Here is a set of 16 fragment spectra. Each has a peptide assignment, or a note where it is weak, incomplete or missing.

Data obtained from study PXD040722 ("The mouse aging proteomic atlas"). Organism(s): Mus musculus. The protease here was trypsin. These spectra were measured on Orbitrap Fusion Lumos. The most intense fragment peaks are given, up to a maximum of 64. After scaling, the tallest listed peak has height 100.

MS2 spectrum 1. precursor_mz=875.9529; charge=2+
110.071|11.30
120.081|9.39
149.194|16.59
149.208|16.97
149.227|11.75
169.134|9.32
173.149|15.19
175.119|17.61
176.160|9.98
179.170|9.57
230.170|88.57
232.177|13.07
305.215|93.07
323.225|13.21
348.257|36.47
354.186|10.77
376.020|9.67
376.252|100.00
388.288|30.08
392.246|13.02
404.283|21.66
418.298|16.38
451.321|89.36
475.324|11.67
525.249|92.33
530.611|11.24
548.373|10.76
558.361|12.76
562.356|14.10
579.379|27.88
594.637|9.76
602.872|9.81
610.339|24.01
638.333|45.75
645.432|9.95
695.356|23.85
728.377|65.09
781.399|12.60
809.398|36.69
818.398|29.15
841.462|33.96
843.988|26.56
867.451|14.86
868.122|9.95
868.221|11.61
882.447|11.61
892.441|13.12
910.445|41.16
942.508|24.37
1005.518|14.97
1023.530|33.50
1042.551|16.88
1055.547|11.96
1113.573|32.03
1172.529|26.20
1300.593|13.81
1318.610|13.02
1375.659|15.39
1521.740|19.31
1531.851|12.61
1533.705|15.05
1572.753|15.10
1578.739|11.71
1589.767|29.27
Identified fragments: 451.321 = y1+; 579.379 = y2+; 728.377 = y3+; 841.462 = y4+; 942.508 = y5+; 1113.573 = y7+; 1375.659 = y9+; 376.252 = b1+; 525.249 = b2+; 638.333 = b3+; 695.356 = b4+; 809.398 = b5+; 910.445 = b6+; 1023.530 = b7+; 1172.529 = b8+; 1300.593 = b9+; 562.356 = y2-NH3+; 892.441 = b6-H2O+; 1005.518 = b7-H2O+; 348.257 = a1+; 610.339 = a3+; 781.399 = a5+; 882.447 = a6+; 305.215 = intact tag
Candidate: [+304.2071]-AC[+45.9877]IGNTLC[+45.9877]QK[+304.2071]
Match confidence: fairly confident

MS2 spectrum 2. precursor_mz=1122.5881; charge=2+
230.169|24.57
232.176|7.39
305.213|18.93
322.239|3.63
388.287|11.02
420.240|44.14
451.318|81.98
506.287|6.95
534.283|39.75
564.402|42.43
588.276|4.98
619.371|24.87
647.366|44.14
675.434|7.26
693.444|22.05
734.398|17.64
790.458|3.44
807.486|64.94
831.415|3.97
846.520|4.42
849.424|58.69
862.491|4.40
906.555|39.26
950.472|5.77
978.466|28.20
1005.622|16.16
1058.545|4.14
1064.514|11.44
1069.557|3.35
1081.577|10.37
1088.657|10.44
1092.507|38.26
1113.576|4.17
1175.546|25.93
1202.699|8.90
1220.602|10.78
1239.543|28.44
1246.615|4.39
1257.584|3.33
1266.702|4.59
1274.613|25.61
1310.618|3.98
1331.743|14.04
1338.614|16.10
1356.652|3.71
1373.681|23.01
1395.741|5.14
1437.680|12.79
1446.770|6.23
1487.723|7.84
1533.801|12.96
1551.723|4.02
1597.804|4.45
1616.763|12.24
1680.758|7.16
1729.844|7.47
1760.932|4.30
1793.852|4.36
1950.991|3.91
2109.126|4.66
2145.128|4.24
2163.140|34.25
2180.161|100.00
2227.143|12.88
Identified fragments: 451.318 = y1+; 564.402 = y2+; 693.444 = y3+; 807.486 = y4+; 906.555 = y5+; 1005.622 = y6+; 1266.702 = y8+; 1395.741 = y9+; 1597.804 = y11+; 420.240 = b1+; 534.283 = b2+; 647.366 = b3+; 734.398 = b4+; 849.424 = b5+; 978.466 = b6+; 1092.507 = b7+; 1239.543 = b8+; 1338.614 = b9+; 1437.680 = b10+; 1551.723 = b11+; 1680.758 = b12+; 1793.852 = b13+; 675.434 = y3-H2O+; 790.458 = y4-NH3+; 1088.657 = y7-CH4SO+; 1202.699 = y8-CH4SO+; 1331.743 = y9-CH4SO+; 1446.770 = y10-CH4SO+; 1533.801 = y11-CH4SO+; 1760.932 = y13-CH4SO+; 831.415 = b5-H2O+; 1175.546 = b8-CH4SO+; 1274.613 = b9-CH4SO+; 1373.681 = b10-CH4SO+; 1487.723 = b11-CH4SO+; 1616.763 = b12-CH4SO+; 1729.844 = b13-CH4SO+; 506.287 = a2+; 619.371 = a3+; 950.472 = a6+; 1064.514 = a7+; 1310.618 = a9+; 1113.576 = parent-H2O++; 305.213 = intact tag
Candidate: (+304.21)-DNISDENM(+15.99)VVNELK(+304.21)
Match confidence: confident
Cleavages seen: 13 of 13

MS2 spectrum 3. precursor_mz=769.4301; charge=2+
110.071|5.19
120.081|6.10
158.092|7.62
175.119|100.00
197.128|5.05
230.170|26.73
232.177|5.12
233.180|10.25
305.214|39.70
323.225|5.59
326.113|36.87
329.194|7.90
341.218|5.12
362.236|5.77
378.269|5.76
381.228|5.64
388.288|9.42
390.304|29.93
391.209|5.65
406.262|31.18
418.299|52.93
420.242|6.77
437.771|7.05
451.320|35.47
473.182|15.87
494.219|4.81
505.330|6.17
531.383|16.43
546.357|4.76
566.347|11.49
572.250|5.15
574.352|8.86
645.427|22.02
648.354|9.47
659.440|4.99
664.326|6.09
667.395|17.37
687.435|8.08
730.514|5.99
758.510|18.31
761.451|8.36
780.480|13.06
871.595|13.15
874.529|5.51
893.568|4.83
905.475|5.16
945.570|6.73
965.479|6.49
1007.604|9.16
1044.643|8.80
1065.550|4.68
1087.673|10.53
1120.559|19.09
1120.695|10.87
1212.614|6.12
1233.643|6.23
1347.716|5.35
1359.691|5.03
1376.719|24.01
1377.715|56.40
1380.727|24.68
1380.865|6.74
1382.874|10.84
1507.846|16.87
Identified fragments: 175.119 = y1+; 494.219 = y4+; 664.326 = y6+; 905.475 = y8+; 1120.559 = y10+; 418.299 = b1+; 505.330 = b2+; 761.451 = b4+; 874.529 = b5+; 945.570 = b6+; 1044.643 = b7+; 158.092 = y1-NH3+; 390.304 = a1+; 305.214 = intact tag
Candidate: [+304.2071]-LSQQLAVLC[+45.9877]GR
Match confidence: fairly confident

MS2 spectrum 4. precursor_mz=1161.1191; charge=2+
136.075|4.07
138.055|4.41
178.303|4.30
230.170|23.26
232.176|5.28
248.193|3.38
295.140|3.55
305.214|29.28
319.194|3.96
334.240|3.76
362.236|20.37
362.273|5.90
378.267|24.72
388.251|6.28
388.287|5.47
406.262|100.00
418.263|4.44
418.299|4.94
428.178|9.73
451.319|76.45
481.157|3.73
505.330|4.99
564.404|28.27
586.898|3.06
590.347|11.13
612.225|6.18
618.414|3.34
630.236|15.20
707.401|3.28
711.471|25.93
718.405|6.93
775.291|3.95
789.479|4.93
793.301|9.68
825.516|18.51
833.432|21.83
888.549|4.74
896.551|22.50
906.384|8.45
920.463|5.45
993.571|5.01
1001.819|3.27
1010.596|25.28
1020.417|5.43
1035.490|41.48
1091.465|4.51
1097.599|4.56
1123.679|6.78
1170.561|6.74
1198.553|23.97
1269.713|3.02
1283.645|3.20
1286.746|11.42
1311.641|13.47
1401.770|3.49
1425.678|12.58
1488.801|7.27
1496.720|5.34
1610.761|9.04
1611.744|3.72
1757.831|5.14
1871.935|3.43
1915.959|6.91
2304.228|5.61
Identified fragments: 451.319 = y1+; 564.404 = y2+; 711.471 = y3+; 825.516 = y4+; 896.551 = y5+; 1010.596 = y6+; 1123.679 = y7+; 1286.746 = y8+; 1401.770 = y9+; 1488.801 = y10+; 1915.959 = y14+; 406.262 = b1+; 590.347 = b3+; 718.405 = b4+; 833.432 = b5+; 920.463 = b6+; 1035.490 = b7+; 1198.553 = b8+; 1311.641 = b9+; 1425.678 = b10+; 1496.720 = b11+; 1610.761 = b12+; 1757.831 = b13+; 993.571 = y6-NH3+; 1269.713 = y8-NH3+; 378.267 = a1+; 1170.561 = a8+; 1283.645 = a9+; 428.178 = internal PSQD; 481.157 = internal DSDY; 630.236 = internal PSQDSD; 136.075 = imm(Y); 305.214 = intact tag
Candidate: (+304.21)-TPSQDSDYINANFIK(+304.21)
Match confidence: confident
Cleavages seen: 13 of 14

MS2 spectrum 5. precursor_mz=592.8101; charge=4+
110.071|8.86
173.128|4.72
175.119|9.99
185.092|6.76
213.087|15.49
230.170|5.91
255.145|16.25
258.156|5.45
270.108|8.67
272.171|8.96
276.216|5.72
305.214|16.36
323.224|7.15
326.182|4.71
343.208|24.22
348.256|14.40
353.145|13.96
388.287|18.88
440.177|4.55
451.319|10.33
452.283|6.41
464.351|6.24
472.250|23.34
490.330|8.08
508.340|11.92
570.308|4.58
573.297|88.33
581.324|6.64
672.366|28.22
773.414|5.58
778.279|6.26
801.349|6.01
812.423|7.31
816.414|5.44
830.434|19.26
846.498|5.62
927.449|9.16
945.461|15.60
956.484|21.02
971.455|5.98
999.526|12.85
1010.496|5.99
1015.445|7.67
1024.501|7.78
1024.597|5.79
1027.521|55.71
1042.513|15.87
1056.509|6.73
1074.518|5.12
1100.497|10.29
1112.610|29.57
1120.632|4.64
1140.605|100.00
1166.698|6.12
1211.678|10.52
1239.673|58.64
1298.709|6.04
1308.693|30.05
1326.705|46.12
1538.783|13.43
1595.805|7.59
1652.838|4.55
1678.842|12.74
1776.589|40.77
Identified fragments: 175.119 = y1+; 272.171 = y2+; 343.208 = y3+; 472.250 = y4+; 573.297 = y5+; 672.366 = y6+; 773.414 = y7+; 830.434 = y8+; 945.461 = y9+; 1042.513 = y10+; 956.484 = b6+; 1027.521 = b7+; 1140.605 = b8+; 1239.673 = b9+; 1326.705 = b10+; 1538.783 = b12+; 1595.805 = b13+; 255.145 = y2-NH3+; 326.182 = y3-NH3+; 812.423 = y8-H2O+; 927.449 = y9-H2O+; 1024.501 = y10-H2O+; 1010.496 = b7-NH3+; 1308.693 = b10-H2O+; 1678.842 = b14-H2O+; 999.526 = a7+; 1112.610 = a8+; 1211.678 = a9+; 1298.709 = a10+; 185.092 = internal SP; 213.087 = internal PD; 270.108 = internal PDG; 110.071 = imm(H); 305.214 = intact tag
Candidate: (+304.21)-HRDGGEALVSPDGTVTEAPR
Match confidence: confident
Cleavages seen: 14 of 19

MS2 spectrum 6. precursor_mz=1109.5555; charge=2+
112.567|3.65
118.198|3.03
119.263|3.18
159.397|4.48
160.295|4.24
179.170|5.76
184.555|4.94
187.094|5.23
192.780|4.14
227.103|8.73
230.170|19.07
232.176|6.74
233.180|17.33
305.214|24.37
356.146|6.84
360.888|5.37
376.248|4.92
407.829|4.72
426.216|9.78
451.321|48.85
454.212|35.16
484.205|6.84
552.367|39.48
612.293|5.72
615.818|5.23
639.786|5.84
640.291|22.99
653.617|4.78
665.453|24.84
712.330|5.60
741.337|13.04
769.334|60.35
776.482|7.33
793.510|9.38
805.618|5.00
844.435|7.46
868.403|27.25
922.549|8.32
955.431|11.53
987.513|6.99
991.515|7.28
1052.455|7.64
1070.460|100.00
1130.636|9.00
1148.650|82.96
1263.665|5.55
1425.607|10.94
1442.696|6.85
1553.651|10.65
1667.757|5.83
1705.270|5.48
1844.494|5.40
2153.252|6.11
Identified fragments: 451.321 = y1+; 552.367 = y2+; 665.453 = y3+; 793.510 = y4+; 922.549 = y5+; 1148.650 = y7+; 1263.665 = y8+; 454.212 = b1+; 640.291 = b2+; 769.334 = b3+; 868.403 = b4+; 955.431 = b5+; 1070.460 = b6+; 1425.607 = b9+; 1553.651 = b10+; 776.482 = y4-NH3+; 1130.636 = y7-H2O+; 1052.455 = b6-H2O+; 426.216 = a1+; 612.293 = a2+; 741.337 = a3+; 227.103 = internal PE; 356.146 = internal PEE; 484.205 = internal PEEQ; 305.214 = intact tag
Candidate: [+304.2071]-C[+45.9877]WEVSDPEEQLTK[+304.2071]
Match confidence: fairly confident

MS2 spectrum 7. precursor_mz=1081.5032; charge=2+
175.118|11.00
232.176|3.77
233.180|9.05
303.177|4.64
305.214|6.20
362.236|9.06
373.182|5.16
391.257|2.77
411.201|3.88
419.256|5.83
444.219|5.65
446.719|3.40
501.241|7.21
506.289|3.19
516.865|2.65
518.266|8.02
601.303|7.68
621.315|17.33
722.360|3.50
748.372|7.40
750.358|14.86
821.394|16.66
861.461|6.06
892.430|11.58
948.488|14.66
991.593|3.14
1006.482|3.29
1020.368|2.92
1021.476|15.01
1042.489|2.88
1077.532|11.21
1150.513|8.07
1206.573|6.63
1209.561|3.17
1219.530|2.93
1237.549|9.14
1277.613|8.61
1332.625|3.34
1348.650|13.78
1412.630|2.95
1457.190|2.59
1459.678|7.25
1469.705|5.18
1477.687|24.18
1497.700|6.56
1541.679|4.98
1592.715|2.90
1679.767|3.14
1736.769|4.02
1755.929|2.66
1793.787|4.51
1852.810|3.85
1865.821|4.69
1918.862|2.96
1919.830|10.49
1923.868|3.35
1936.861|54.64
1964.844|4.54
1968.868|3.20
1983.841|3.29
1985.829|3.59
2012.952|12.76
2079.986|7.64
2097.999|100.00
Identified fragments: 175.118 = y1+; 303.177 = y2+; 518.266 = y4+; 1541.679 = y13+; 362.236 = b1+; 419.256 = b2+; 506.289 = b3+; 621.315 = b4+; 750.358 = b5+; 821.394 = b6+; 892.430 = b7+; 1021.476 = b8+; 1150.513 = b9+; 1237.549 = b10+; 1497.700 = b12+; 373.182 = y3-NH3+; 501.241 = y4-NH3+; 601.303 = y5-CH4SO+; 748.372 = y6-CH4SO+; 861.461 = y7-CH4SO+; 948.488 = y8-CH4SO+; 1077.532 = y9-CH4SO+; 1206.573 = y10-CH4SO+; 1277.613 = y11-CH4SO+; 1348.650 = y12-CH4SO+; 1477.687 = y13-CH4SO+; 1592.715 = y14-CH4SO+; 1736.769 = y16-CH4SO+; 1219.530 = b10-H2O+; 1332.625 = b11-H2O+; 391.257 = a2+; 722.360 = a5+; 1209.561 = a10+; 1469.705 = a12+; 305.214 = intact tag
Candidate: (+304.21)-GGSDEAAEESLFM(+15.99)QSQR
Match confidence: confident
Cleavages seen: 14 of 16

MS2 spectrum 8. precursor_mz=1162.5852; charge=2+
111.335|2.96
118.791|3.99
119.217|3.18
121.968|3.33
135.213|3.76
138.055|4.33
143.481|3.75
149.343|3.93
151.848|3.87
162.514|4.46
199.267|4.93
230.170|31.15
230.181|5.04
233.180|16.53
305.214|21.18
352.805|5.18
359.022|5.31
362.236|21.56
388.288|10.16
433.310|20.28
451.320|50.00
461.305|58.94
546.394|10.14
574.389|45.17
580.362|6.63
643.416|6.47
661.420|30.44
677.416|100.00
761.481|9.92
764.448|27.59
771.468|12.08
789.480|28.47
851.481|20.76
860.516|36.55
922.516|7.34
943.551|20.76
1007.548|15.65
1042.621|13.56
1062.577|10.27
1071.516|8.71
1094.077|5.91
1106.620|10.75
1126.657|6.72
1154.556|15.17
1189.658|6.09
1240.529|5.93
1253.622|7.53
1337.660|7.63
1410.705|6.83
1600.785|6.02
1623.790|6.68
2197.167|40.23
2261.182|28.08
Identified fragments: 451.320 = y1+; 580.362 = y2+; 677.416 = y3+; 764.448 = y4+; 851.481 = y5+; 922.516 = y6+; 1071.516 = y7+; 362.236 = b1+; 461.305 = b2+; 574.389 = b3+; 661.420 = b4+; 789.480 = b5+; 860.516 = b6+; 1007.548 = b7+; 1106.620 = b8+; 1154.556 = y8-CH4SO+; 1253.622 = y9-CH4SO+; 643.416 = b4-H2O+; 771.468 = b5-H2O+; 943.551 = b7-CH4SO+; 1042.621 = b8-CH4SO+; 1189.658 = b9-CH4SO+; 433.310 = a2+; 546.394 = a3+; 761.481 = a5+; 305.214 = intact tag
Candidate: [+304.2071]-GVLSQAM[+15.9949]VM[+15.9949]C[+45.9877]ASSPEK[+304.2071]
Match confidence: fairly confident

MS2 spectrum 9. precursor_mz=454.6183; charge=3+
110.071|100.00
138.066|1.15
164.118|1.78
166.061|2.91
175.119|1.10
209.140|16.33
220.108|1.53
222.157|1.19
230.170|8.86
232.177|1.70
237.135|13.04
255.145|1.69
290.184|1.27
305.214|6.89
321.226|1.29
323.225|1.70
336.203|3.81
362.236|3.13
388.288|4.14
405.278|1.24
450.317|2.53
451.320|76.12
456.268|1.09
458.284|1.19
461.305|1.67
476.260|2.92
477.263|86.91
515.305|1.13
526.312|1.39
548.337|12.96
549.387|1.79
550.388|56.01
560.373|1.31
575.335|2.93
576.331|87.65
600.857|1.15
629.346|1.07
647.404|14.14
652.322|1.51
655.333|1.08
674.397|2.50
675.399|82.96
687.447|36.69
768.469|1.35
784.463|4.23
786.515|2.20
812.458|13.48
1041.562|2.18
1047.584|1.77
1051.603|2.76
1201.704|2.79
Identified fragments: 451.320 = y1+; 550.388 = y2+; 687.447 = y3+; 786.515 = y4+; 362.236 = b1+; 477.263 = b2+; 576.331 = b3+; 675.399 = b4+; 812.458 = b5+; 456.268 = b6++; 548.337 = a3+; 647.404 = a4+; 784.463 = a5+; 209.140 = internal VH-CO; 237.135 = internal VH; 336.203 = internal VVH; 110.071 = imm(H); 305.214 = intact tag
Candidate: (+304.21)-GDVVHVK(+304.21)
Match confidence: confident
Cleavages seen: 6 of 6

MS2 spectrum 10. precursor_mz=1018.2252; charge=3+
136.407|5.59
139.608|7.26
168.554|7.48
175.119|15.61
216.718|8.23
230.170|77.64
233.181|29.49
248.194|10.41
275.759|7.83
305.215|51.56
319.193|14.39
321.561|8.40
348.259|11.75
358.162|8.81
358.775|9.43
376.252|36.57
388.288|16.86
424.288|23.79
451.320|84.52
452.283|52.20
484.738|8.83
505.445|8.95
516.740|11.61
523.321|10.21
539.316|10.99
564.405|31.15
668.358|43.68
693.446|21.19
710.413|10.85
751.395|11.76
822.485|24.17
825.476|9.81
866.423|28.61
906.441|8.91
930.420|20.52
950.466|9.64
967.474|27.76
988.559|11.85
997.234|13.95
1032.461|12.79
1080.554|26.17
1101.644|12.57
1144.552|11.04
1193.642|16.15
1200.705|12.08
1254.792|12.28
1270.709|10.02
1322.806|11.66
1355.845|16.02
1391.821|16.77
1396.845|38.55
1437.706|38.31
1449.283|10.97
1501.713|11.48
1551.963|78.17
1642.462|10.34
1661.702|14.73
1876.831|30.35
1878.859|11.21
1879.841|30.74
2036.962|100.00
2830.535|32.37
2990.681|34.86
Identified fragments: 451.320 = y1+; 564.405 = y2+; 693.446 = y3+; 822.485 = y4+; 1254.792 = y5+; 1355.845 = y6+; 1551.963 = y8+; 452.283 = b1+; 539.316 = b2+; 668.358 = b3+; 930.420 = b5+; 1144.552 = b7+; 1501.713 = b10+; 751.395 = b4-CH4SO+; 866.423 = b5-CH4SO+; 967.474 = b6-CH4SO+; 1080.554 = b7-CH4SO+; 1193.642 = b8-CH4SO+; 1437.706 = b10-CH4SO+; 424.288 = a1+; 358.162 = internal LED; 988.559 = internal PVTK(+304.21)EE; 305.215 = intact tag
Candidate: (+304.21)-FSEM(+15.99)DTLLEDPVTK(+304.21)EEIK(+304.21)
Match confidence: confident
Cleavages seen: 12 of 17

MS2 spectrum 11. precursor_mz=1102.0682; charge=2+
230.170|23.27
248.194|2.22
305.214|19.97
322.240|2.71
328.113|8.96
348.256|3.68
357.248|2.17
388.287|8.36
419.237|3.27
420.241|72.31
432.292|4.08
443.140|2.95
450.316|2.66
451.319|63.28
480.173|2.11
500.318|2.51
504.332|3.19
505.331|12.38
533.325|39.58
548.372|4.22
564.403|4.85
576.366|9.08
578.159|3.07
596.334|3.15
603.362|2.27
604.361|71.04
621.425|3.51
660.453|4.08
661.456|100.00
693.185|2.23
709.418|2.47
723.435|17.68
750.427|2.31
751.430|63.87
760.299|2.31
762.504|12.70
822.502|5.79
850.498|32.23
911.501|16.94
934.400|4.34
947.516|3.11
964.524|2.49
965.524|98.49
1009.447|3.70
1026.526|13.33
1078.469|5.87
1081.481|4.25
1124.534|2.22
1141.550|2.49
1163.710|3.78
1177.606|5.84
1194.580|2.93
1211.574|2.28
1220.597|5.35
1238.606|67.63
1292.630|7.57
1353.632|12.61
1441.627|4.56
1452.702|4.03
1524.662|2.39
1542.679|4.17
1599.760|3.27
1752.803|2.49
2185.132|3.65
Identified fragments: 451.319 = y1+; 564.403 = y2+; 661.456 = y3+; 762.504 = y4+; 911.501 = y5+; 1026.526 = y6+; 1141.550 = y7+; 1238.606 = y8+; 1353.632 = y9+; 1452.702 = y10+; 1599.760 = y11+; 420.241 = b1+; 533.325 = b2+; 604.361 = b3+; 751.430 = b4+; 850.498 = b5+; 965.524 = b6+; 1177.606 = b8+; 1292.630 = b9+; 1441.627 = b10+; 1542.679 = b11+; 1752.803 = b13+; 1124.534 = y7-NH3+; 1220.597 = y8-H2O+; 947.516 = b6-H2O+; 1524.662 = b11-H2O+; 505.331 = a2+; 576.366 = a3+; 723.435 = a4+; 822.502 = a5+; 328.113 = internal DPD; 443.140 = internal DPDD; 578.159 = internal PDDC[+45.9877]T; 305.214 = intact tag
Candidate: [+304.2071]-DLAFVDPDDC[+45.9877]TPLK[+304.2071]
Match confidence: fairly confident

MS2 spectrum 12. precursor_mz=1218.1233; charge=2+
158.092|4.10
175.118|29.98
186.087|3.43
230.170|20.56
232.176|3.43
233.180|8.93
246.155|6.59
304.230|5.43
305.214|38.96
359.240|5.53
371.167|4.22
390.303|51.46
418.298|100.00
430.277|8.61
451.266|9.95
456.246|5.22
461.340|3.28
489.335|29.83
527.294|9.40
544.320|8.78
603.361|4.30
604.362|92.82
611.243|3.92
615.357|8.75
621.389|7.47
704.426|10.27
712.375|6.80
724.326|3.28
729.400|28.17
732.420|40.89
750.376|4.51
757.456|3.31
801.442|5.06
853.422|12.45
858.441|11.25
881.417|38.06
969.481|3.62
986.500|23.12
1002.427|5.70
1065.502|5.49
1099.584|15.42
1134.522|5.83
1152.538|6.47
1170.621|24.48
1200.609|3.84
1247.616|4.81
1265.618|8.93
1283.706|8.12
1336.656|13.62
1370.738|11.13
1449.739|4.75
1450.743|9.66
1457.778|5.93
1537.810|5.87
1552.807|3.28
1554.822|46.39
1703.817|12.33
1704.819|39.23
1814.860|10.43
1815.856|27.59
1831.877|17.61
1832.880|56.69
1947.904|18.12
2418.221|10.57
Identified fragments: 175.118 = y1+; 246.155 = y2+; 359.240 = y3+; 430.277 = y4+; 544.320 = y5+; 615.357 = y6+; 729.400 = y7+; 858.441 = y8+; 986.500 = y9+; 1099.584 = y10+; 1170.621 = y11+; 1283.706 = y12+; 1370.738 = y13+; 1457.778 = y14+; 1554.822 = y15+; 1703.817 = y16+; 1831.877 = y17+; 418.298 = b1+; 489.335 = b2+; 604.362 = b3+; 732.420 = b4+; 881.417 = b5+; 1065.502 = b7+; 1152.538 = b8+; 1265.618 = b9+; 1336.656 = b10+; 1449.739 = b11+; 158.092 = y1-NH3+; 527.294 = y5-NH3+; 712.375 = y7-NH3+; 969.481 = y9-NH3+; 1814.860 = y17-NH3+; 1134.522 = b8-H2O+; 1247.616 = b9-H2O+; 390.303 = a1+; 461.340 = a2+; 704.426 = a4+; 853.422 = a5+; 186.087 = internal NA; 371.167 = internal NANA; 456.246 = internal PSSLA; 305.214 = intact tag
Candidate: [+304.2071]-IADQC[+45.9877]PSSLAIQENANALAR
Match confidence: fairly confident

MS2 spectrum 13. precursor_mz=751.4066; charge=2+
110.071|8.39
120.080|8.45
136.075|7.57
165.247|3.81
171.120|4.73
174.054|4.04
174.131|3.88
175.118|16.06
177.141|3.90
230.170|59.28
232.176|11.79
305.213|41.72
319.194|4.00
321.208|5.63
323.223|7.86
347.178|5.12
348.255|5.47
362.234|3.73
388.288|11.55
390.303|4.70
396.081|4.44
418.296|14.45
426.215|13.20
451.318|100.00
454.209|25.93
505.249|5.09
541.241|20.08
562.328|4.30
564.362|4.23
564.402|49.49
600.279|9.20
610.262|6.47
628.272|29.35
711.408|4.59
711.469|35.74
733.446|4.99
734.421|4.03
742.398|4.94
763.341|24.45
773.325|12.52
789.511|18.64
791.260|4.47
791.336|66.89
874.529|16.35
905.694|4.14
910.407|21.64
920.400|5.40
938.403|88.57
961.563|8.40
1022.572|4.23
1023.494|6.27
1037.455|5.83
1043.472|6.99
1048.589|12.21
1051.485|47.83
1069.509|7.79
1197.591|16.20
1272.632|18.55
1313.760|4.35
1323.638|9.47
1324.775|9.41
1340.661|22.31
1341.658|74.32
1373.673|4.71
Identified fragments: 451.318 = y1+; 564.402 = y2+; 711.469 = y3+; 874.529 = y4+; 961.563 = y5+; 1048.589 = y6+; 454.209 = b1+; 541.241 = b2+; 628.272 = b3+; 791.336 = b4+; 938.403 = b5+; 1051.485 = b6+; 610.262 = b3-H2O+; 773.325 = b4-H2O+; 920.400 = b5-H2O+; 426.215 = a1+; 600.279 = a3+; 763.341 = a4+; 910.407 = a5+; 1023.494 = a6+; 742.398 = parent-H2O++; 120.080 = imm(F); 136.075 = imm(Y); 305.213 = intact tag
Candidate: [+304.2071]-C[+45.9877]SSYFLK[+304.2071]
Match confidence: fairly confident

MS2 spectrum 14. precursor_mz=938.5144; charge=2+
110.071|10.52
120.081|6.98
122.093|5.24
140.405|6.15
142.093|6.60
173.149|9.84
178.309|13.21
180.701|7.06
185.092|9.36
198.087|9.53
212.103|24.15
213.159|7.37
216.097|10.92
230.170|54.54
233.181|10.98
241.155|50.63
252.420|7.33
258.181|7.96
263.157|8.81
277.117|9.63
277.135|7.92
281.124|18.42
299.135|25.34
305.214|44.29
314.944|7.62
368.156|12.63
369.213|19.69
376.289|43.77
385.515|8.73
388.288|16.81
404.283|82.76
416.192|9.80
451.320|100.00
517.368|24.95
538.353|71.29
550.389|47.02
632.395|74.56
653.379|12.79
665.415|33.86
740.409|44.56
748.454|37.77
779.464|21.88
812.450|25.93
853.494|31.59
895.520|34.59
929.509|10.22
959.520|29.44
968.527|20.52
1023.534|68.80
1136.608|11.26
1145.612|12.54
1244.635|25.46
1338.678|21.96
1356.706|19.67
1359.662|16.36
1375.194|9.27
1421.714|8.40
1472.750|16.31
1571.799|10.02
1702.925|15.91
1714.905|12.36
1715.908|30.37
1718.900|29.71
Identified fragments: 451.320 = y1+; 538.353 = y2+; 653.379 = y3+; 740.409 = y4+; 853.494 = y5+; 968.527 = y6+; 1244.635 = y8+; 1359.662 = y9+; 1472.750 = y10+; 404.283 = b1+; 517.368 = b2+; 632.395 = b3+; 779.464 = b4+; 1023.534 = b6+; 1136.608 = b7+; 1338.678 = b9+; 376.289 = a1+; 929.509 = parent-H2O++; 277.117 = internal FE; 120.081 = imm(F); 305.214 = intact tag
Candidate: (+304.21)-VLDFEDISDSK(+304.21)
Match confidence: confident
Cleavages seen: 10 of 10

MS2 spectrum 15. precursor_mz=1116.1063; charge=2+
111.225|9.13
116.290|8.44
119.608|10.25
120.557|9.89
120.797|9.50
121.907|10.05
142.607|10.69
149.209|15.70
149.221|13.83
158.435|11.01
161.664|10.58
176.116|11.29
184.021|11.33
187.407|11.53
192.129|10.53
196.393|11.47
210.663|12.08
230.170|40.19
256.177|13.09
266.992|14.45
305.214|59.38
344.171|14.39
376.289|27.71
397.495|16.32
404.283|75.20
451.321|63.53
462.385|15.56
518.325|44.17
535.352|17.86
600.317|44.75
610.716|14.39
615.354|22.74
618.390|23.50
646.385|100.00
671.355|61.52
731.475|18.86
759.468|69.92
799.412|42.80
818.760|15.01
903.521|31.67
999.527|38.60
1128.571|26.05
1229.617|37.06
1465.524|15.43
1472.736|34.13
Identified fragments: 451.321 = y1+; 600.317 = y2+; 671.355 = y3+; 799.412 = y4+; 999.527 = y6+; 1128.571 = y7+; 1229.617 = y8+; 1472.736 = y11+; 404.283 = b1+; 518.325 = b2+; 646.385 = b3+; 759.468 = b4+; 903.521 = b6+; 376.289 = a1+; 618.390 = a3+; 731.475 = a4+; 305.214 = intact tag
Candidate: [+304.2071]-VNQIGSVTESLQAC[+45.9877]K[+304.2071]
Match confidence: tentative
Other candidates: [+304.2071]-VNQIGSVTESIQAC[+45.9877]K[+304.2071] [tentative]

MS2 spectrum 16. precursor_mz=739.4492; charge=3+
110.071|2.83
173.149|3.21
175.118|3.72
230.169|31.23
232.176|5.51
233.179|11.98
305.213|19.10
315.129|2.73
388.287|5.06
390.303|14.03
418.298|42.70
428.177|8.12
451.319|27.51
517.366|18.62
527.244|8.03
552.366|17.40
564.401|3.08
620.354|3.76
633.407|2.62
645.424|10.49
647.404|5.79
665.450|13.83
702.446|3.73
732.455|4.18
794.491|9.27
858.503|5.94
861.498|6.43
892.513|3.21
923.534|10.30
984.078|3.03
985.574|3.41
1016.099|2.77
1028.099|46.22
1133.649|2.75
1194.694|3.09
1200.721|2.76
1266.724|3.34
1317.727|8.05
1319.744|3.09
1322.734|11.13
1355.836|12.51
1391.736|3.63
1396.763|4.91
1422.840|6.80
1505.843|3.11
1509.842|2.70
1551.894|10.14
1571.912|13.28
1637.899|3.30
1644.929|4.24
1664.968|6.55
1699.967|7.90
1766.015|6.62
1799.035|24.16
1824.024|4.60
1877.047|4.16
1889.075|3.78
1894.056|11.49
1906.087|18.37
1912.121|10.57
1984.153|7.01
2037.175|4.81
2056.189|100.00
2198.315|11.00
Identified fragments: 451.319 = y1+; 552.366 = y2+; 665.450 = y3+; 794.491 = y4+; 923.534 = y5+; 1355.836 = y6+; 1571.912 = y8+; 1699.967 = y9+; 1799.035 = y10+; 418.298 = b1+; 517.366 = b2+; 645.424 = b3+; 732.455 = b4+; 861.498 = b5+; 647.404 = b6++; 1422.840 = b7+; 1551.894 = b8+; 1664.968 = b9+; 1766.015 = b10+; 390.303 = a1+; 305.213 = intact tag
Candidate: (+304.21)-IVQSEK(+304.21)EELTK(+304.21)
Match confidence: confident
Cleavages seen: 10 of 10